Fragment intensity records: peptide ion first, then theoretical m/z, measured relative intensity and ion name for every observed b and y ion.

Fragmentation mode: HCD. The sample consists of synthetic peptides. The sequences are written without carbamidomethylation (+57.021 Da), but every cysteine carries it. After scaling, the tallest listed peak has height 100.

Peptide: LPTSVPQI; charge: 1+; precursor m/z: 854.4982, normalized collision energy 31
211.144,7% = b2
260.160,7% = y2
312.192,8% = b3
357.213,100% = y3
399.224,15% = b4
456.282,4% = y4
498.292,22% = b5
595.345,1% = b6
723.404,2% = b7
741.414,2% = y7

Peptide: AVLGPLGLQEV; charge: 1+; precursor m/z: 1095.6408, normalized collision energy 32
118.086,7% = y1
171.113,18% = b2
247.129,2% = y2
284.197,9% = b3
341.218,31% = b4
375.187,26% = y3
438.271,100% = b5
488.271,5% = y4
545.293,9% = y5
551.355,79% = b6
608.377,73% = b7
658.377,3% = y6
721.461,44% = b8
755.430,84% = y7
812.451,68% = y8
849.519,18% = b9
925.535,26% = y9
978.562,13% = b10

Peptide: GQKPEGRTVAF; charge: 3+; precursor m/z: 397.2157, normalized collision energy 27
166.086,100% = y1
186.087,18% = b2
237.123,12% = y2
427.728,8% = b8^2
477.262,19% = b9^2
502.780,8% = y9^2
512.780,31% = b10^2
650.362,2% = y6
876.457,4% = y8

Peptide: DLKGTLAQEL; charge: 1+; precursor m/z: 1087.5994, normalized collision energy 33
132.102,14% = y1
229.118,14% = b2
261.145,9% = y2
357.213,18% = b3
389.203,25% = y3
414.235,57% = b4
460.240,14% = y4
515.282,95% = b5
573.324,10% = y5
628.366,100% = b6
674.372,6% = y6
699.404,84% = b7
731.393,9% = y7
827.462,49% = b8
859.488,60% = y8
956.505,50% = b9
972.572,24% = y9

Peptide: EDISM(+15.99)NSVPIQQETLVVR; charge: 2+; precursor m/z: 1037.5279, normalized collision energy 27
175.119,3% = y1
245.077,1% = b2
274.187,7% = y2
373.256,6% = y3
486.340,2% = y4
587.388,2% = y5
591.846,1% = y10^2
592.228,1% = b5
706.271,1% = b6
716.430,3% = y6
793.303,4% = b7
844.489,4% = y7
892.372,4% = b8
972.547,7% = y8
1182.684,100% = y10
1281.753,7% = y11
1368.785,6% = y12
1482.828,5% = y13

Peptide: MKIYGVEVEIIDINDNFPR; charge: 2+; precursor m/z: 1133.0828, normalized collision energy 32
175.119,40% = y1
260.143,54% = b2
373.227,54% = b3
533.283,84% = y4
692.380,32% = b6
821.423,27% = b7
875.437,90% = y7
990.464,62% = y8
1103.548,57% = y9
1162.618,22% = b10
1216.632,59% = y10
1345.675,95% = y11
1444.743,57% = y12
1573.786,100% = y13
1672.854,36% = y14
1729.875,83% = y15
1892.939,38% = y16

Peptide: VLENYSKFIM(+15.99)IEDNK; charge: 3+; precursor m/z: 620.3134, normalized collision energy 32
147.113,100% = y1
213.160,65% = b2
261.156,61% = y2
342.202,4% = b3
376.183,30% = y3
505.225,26% = y4
577.300,13% = y9^2
618.309,13% = y5
619.309,5% = b5
702.347,31% = y11^2
759.369,40% = y12^2
765.345,38% = y6
823.890,72% = y13^2
878.429,17% = y7
1025.497,35% = y8
1094.588,9% = b9
1153.592,13% = y9
1240.624,15% = y10
1241.623,8% = b10

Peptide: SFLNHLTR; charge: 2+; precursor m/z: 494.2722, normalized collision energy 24
175.119,13% = y1
235.108,79% = b2
263.658,7% = y4^2
276.167,24% = y2
320.680,26% = y5^2
348.192,17% = b3
377.222,100% = y6^2
389.251,27% = y3
450.756,37% = y7^2
462.235,5% = b4
526.310,45% = y4
599.294,10% = b5
640.353,69% = y5
712.378,8% = b6
753.437,63% = y6
813.425,4% = b7
900.505,1% = y7

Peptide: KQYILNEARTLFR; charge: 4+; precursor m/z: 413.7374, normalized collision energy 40
175.119,100% = y1
257.161,17% = b2
322.187,17% = y2
346.714,2% = y5^2
382.232,48% = y6^2
420.224,34% = b3
435.271,11% = y3
446.754,19% = y7^2
503.775,70% = y8^2
533.308,22% = b4
536.319,27% = y4
560.317,22% = y9^2
609.336,2% = b10^2

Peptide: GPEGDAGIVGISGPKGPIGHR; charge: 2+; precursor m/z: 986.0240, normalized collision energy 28
155.081,4% = b2
175.119,31% = y1
284.124,11% = b3
312.178,10% = y2
369.199,10% = y3
456.173,16% = b5
527.210,7% = b6
579.336,13% = y5
584.231,7% = b7
588.336,5% = y12^2
636.358,34% = y6
637.870,8% = y13^2
694.412,8% = y14^2
697.315,25% = b8
722.923,26% = y15^2
758.441,79% = y16^2
796.384,23% = b9
815.955,4% = y17^2
844.466,38% = y18^2
853.405,7% = b10
861.505,14% = y8
908.987,6% = y19^2
918.527,29% = y9
957.513,7% = y20^2
966.489,13% = b11
1005.559,69% = y10
1110.543,4% = b13
1118.643,14% = y11
1175.664,100% = y12
1274.733,68% = y13
1335.690,11% = b15
1387.817,9% = y14
1392.712,4% = b16
1444.838,18% = y15
1515.875,12% = y16
1796.929,8% = b20

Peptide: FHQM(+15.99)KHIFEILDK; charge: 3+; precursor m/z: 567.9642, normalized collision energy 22
147.113,52% = y1
262.140,15% = y2
285.135,80% = b2
344.665,8% = b5^2
375.224,11% = y3
413.193,38% = b3
413.195,38% = b6^2
439.255,10% = y7^2
469.737,55% = b7^2
488.308,12% = y4
507.785,62% = y8^2
543.271,7% = b8^2
571.832,11% = y9^2
607.792,18% = b9^2
617.350,12% = y5
645.350,14% = y10^2
664.334,31% = b10^2
688.324,24% = b5
709.379,91% = y11^2
720.876,28% = b11^2
764.419,58% = y6
777.909,10% = y12^2
778.390,100% = b12^2
877.503,25% = y7

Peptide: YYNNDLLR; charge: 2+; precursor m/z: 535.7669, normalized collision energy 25
175.119,7% = y1
288.203,6% = y2
327.134,24% = b2
372.704,2% = y6^2
401.287,7% = y3
441.177,4% = b3
454.235,9% = y7^2
516.314,8% = y4
555.220,1% = b4
630.357,17% = y5
670.247,1% = b5
744.400,100% = y6
783.331,1% = b6
907.463,21% = y7

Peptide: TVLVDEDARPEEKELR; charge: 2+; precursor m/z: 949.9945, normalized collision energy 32
175.119,17% = y1
201.123,14% = b2
288.203,41% = y2
314.207,12% = b3
413.276,3% = b4
417.246,5% = y3
528.303,2% = b5
545.341,12% = y4
564.312,100% = y9^2
613.307,4% = b11^2
621.826,9% = y10^2
657.345,2% = b6
674.383,7% = y5
677.828,2% = b12^2
686.347,46% = y11^2
743.860,3% = y12^2
772.372,3% = b7
806.397,4% = b14^2
849.936,9% = y14^2
900.479,19% = y7
999.511,8% = b9
1127.617,5% = y9
1225.606,8% = b11
1354.649,11% = b12
1482.743,2% = b13
1611.786,18% = b14
1724.870,5% = b15

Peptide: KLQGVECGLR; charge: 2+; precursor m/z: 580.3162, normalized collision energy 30
175.119,14% = y1
242.186,23% = b2
288.203,1% = y2
317.652,1% = y5^2
328.192,1% = b6^2
345.224,8% = y3
367.187,1% = y6^2
370.245,18% = b3
395.697,1% = y7^2
427.266,2% = b4
459.727,11% = y8^2
505.255,22% = y4
516.269,5% = y9^2
526.335,7% = b5
634.298,30% = y5
655.377,4% = b6
733.366,11% = y6
790.388,87% = y7
815.408,1% = b7
872.429,2% = b8
918.446,100% = y8
985.514,3% = b9
1031.530,62% = y9